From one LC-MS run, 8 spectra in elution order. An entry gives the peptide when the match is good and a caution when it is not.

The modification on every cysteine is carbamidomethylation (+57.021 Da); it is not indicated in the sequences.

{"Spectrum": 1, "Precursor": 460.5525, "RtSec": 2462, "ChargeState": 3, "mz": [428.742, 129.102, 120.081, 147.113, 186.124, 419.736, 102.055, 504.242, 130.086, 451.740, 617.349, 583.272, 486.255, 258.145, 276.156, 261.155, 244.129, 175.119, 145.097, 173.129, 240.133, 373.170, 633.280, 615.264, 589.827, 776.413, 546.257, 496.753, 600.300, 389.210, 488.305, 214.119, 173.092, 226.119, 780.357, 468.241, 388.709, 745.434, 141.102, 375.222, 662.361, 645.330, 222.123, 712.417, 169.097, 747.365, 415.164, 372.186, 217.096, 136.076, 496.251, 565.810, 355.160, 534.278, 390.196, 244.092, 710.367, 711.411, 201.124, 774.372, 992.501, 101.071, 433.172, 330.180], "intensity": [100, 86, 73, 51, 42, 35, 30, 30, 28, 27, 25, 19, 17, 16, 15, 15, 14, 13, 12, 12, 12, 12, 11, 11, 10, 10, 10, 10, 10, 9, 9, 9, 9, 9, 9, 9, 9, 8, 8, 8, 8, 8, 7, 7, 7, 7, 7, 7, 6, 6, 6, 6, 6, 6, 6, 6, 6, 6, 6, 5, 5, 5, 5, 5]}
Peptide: KDELNFENENK
Posterior probability: 99%
Elemental formula: C58H90N16O23; Calculated mass: 1378.6365 Da; Matched intensity: 45%; Bond coverage: 9 of 10; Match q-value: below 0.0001
Fragment assignments:
147.113	y1
261.155	y2
390.196	y3
504.242	y4
633.280	y5
780.357	y6
244.129	b2
373.170	b3
486.255	b4
600.300	b5
747.365	b6
129.102	y1-H2O
130.086	y1-NH3
372.186	y3-H2O
226.119	b2-H2O
355.160	b3-H2O
468.241	b4-H2O
583.272	b5-NH3
102.055	E immonium
120.081	F immonium

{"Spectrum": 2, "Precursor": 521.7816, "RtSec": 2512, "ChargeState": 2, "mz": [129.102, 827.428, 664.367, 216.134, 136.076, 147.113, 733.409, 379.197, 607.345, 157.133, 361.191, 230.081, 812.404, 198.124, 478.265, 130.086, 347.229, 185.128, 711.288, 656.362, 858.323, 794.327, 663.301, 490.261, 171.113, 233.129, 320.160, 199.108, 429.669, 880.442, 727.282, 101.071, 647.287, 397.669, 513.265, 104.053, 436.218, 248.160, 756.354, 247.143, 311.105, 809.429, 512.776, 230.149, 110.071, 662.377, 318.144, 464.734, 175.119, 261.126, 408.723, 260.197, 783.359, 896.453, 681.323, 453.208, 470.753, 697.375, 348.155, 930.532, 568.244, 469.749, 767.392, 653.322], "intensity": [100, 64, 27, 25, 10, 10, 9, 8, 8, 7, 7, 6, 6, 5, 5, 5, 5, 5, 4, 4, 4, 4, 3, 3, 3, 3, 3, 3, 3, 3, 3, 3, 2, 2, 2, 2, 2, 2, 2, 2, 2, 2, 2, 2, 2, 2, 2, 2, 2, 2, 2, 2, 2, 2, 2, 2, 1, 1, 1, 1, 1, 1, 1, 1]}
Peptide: SKYGPYSLK
Posterior probability: 99%
Elemental formula: C49H75N11O14; Calculated mass: 1041.5495 Da; Matched intensity: 70%; Bond coverage: 7 of 8; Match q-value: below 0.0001
Fragment assignments:
147.113	y1
260.197	y2
347.229	y3
607.345	y5
664.367	y6
827.428	y7
478.265	y8++
216.134	b2
379.197	b3
436.218	b4
783.359	b7
896.453	b8
129.102	y1-H2O
130.086	y1-NH3
469.749	y8-NH3++
198.124	b2-H2O
199.108	b2-NH3
512.776	precursor-H2O++
513.265	precursor-NH3++
318.144	internal YGP
348.155	internal PYS
136.076	Y immonium

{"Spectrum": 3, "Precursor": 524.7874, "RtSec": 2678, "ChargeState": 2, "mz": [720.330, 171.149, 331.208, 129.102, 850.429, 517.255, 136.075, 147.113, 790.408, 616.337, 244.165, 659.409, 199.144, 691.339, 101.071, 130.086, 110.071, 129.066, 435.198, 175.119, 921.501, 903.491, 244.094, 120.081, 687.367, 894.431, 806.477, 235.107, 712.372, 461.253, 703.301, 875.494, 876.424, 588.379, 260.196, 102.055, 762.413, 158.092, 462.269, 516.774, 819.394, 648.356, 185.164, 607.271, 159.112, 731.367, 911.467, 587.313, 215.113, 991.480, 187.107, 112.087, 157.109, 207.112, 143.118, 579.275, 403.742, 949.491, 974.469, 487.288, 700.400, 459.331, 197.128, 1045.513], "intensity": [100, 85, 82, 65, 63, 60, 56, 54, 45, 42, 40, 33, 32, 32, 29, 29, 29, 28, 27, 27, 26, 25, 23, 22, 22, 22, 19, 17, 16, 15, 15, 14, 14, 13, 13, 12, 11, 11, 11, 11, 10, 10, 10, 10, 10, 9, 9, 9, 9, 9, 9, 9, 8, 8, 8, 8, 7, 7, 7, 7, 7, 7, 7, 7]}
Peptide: VVYAESGVPK
Posterior probability: 99%
Elemental formula: C48H77N11O15; Calculated mass: 1047.5601 Da; Matched intensity: 32%; Bond coverage: 6 of 9; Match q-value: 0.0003
Fragment assignments:
147.113	y1
244.165	y2
487.288	y5
687.367	y7
850.429	y8
949.491	y9
199.144	b2
129.102	y1-H2O
130.086	y1-NH3
171.149	a2
102.055	E immonium
136.075	Y immonium
Further peaks fit a co-eluting peptide: RYDLGDVGR (2+, m/z 525.77): y1 175.119, y3 331.208, b3 435.198, y6 616.337, b6 720.330, y7 731.367, b7 819.394, b8 876.424, y8 894.431

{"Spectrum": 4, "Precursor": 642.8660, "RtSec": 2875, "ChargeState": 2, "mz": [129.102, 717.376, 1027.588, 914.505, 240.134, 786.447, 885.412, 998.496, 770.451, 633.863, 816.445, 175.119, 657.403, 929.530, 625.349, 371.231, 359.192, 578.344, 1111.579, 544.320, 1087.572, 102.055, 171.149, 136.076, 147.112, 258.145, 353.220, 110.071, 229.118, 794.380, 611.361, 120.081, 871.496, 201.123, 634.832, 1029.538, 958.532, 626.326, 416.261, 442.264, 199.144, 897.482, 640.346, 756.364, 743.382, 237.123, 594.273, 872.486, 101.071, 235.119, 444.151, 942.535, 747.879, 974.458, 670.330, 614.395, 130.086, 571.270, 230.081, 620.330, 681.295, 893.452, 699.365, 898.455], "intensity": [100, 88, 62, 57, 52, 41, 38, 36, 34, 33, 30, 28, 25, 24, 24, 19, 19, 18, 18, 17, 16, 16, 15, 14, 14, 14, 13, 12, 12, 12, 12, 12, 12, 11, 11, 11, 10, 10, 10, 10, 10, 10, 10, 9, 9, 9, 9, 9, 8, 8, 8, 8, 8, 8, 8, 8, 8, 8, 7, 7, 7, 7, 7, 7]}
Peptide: EKLQELQLQR
Posterior probability: 99%
Elemental formula: C55H97N17O18; Calculated mass: 1283.7197 Da; Matched intensity: 35%; Bond coverage: 8 of 9; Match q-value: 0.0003
Fragment assignments:
175.119	y1
416.261	y3
544.320	y4
657.403	y5
786.447	y6
914.505	y7
1027.588	y8
578.344	y9++
258.145	b2
371.231	b3
897.482	y7-NH3
240.134	b2-H2O
353.220	b3-H2O
102.055	a1
633.863	precursor-H2O++
101.071	Q immonium
Further peaks fit a co-eluting peptide: KAIEPGCEIIVPSKEEK (3+, m/z 643.01): y1 147.112, b4 442.264, y6 717.376, y7 816.445, b8 885.412, y8 929.530, b9 998.496, b10 1111.579

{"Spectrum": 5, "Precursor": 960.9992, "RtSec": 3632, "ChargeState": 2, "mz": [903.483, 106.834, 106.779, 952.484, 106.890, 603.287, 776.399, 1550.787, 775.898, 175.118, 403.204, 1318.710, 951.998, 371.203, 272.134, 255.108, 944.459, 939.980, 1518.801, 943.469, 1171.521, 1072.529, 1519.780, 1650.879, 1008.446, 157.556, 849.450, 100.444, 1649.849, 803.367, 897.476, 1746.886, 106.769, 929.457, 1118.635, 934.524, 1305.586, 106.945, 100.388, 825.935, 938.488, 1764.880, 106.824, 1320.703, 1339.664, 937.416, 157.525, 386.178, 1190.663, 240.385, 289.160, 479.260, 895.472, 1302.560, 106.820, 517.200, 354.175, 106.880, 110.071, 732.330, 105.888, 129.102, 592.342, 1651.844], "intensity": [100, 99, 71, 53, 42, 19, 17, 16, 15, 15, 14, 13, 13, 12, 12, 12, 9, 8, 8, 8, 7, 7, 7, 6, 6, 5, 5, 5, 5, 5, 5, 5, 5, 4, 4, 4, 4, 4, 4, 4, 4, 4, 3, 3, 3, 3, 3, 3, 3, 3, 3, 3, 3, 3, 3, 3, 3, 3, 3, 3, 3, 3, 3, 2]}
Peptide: DRVPGGPAVIGVAEAENNR
Posterior probability: 99%
Elemental formula: C80H133N27O28; Calculated mass: 1919.9813 Da; Matched intensity: 50%; Bond coverage: 10 of 18; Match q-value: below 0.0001
Fragment assignments:
175.118	y1
289.160	y2
403.204	y3
603.287	y5
732.330	y6
803.367	y7
1072.529	y10
1550.787	y16
775.898	y16++
1649.849	y17
903.483	y18++
272.134	b2
371.203	b3
849.450	b9
1118.635	b12
1318.710	b14
1518.801	b16
1746.886	b18
386.178	y3-NH3
255.108	b2-NH3
354.175	b3-NH3
951.998	precursor-H2O++
952.484	precursor-NH3++
479.260	internal PGGPAV
776.399	y16++ M+1

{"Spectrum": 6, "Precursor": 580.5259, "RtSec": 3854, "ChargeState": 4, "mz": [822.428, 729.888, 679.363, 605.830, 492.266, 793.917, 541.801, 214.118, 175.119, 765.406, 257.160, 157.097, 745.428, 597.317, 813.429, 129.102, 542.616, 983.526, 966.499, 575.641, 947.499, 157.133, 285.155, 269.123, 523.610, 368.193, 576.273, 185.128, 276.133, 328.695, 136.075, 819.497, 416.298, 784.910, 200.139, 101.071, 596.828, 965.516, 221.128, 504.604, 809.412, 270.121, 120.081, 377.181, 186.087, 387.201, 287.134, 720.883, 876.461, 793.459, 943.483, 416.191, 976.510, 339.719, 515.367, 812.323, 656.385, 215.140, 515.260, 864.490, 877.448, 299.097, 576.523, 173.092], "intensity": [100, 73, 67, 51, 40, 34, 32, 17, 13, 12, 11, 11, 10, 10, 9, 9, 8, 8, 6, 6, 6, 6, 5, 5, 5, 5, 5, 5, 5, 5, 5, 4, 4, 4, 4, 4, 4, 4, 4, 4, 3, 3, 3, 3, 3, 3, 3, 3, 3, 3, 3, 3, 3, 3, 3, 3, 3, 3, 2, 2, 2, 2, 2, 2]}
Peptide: QWAEENEHACSLADYVIKR
Posterior probability: 90%
Elemental formula: C100H151N29O33S; Calculated mass: 2318.0750 Da; Matched intensity: 7%; Bond coverage: 6 of 18; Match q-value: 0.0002
Fragment assignments:
175.119	y1
416.298	y3
515.367	y4
339.719	y5++
793.459	y6
864.490	y7
200.139	y3-NH3++
812.323	b14-H2O++
101.071	a1
576.273	precursor-NH3++++
136.075	Y immonium
576.523	precursor-NH3++++ M+1

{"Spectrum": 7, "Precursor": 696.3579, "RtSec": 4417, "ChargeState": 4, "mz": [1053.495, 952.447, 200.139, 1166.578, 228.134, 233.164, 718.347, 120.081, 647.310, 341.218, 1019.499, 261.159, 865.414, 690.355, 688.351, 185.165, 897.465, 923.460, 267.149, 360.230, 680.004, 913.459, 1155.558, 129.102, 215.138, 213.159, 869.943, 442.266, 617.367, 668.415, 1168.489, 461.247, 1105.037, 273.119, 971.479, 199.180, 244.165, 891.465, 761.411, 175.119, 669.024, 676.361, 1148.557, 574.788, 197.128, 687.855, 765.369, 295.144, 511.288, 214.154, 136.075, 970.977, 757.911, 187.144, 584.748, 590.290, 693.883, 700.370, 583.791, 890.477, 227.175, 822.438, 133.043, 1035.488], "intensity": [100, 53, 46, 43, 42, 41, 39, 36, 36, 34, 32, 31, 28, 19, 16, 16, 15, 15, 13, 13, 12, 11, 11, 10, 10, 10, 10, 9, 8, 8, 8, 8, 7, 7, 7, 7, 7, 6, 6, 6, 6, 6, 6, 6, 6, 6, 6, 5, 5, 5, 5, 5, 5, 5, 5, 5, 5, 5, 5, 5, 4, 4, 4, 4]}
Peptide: FIVITGNPDSPLAHESDVCLSTGKPK
Posterior probability: 90%
Elemental formula: C122H196N32O40S; Calculated mass: 2781.4007 Da; Matched intensity: 27%; Bond coverage: 11 of 25; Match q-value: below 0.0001
Fragment assignments:
244.165	y2
617.367	y6
890.477	y8
869.943	y16++
913.459	y17++
970.977	y18++
1019.499	y19++
680.004	y19+++
1105.037	y21++
1155.558	y22++
261.159	b2
360.230	b3
129.102	y1-H2O
233.164	a2
273.119	internal TGN
120.081	F immonium
133.043	C(cam) immonium
971.479	y18++ M+1
Further peaks fit a co-eluting peptide: NLLTSFAGESQAR (2+, m/z 697.36): y1 175.119, b2 228.134, b3 341.218, b4 442.266, y4 461.247, y5 590.290, y6 647.310, y7 718.347, y8 865.414, y9 952.447, y10 1053.495, b11 1148.557, y11 1166.578

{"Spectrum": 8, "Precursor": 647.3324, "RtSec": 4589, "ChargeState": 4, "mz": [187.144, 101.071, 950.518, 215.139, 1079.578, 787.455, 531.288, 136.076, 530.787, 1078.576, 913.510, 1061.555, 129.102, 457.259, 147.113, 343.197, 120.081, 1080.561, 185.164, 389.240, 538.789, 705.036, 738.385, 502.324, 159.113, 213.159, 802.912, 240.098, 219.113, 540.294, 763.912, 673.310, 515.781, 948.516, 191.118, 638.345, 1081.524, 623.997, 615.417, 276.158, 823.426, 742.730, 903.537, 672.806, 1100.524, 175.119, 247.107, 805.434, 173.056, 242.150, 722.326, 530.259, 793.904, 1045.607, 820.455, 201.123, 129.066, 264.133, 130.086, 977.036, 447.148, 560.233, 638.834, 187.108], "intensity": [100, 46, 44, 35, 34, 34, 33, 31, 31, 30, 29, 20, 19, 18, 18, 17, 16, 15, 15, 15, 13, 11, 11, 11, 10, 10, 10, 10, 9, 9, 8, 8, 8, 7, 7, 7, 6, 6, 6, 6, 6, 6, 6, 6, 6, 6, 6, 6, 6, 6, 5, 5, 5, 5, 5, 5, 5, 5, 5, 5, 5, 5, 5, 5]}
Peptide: KGVLRDENDDDSVIPQITPAEFK
Posterior probability: 60%
Fragment assignments:
147.113	y1
805.434	y7
515.781	y9++
672.806	b12++
722.326	b13++
129.102	y1-H2O
130.086	y1-NH3
101.071	Q immonium
120.081	F immonium
673.310	b12++ M+1

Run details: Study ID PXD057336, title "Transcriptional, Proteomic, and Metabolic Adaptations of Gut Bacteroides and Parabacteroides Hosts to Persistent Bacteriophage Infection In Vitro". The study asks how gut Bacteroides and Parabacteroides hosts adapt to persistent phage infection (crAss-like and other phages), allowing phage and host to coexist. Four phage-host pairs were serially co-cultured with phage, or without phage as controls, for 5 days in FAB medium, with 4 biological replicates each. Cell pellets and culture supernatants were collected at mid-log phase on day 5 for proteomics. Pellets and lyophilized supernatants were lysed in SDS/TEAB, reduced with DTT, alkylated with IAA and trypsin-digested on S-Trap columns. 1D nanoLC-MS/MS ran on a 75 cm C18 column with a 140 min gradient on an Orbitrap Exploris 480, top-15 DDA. Enzymatic digestion was performed using trypsin. Instrument = Orbitrap Exploris 480; fragmentation = HCD.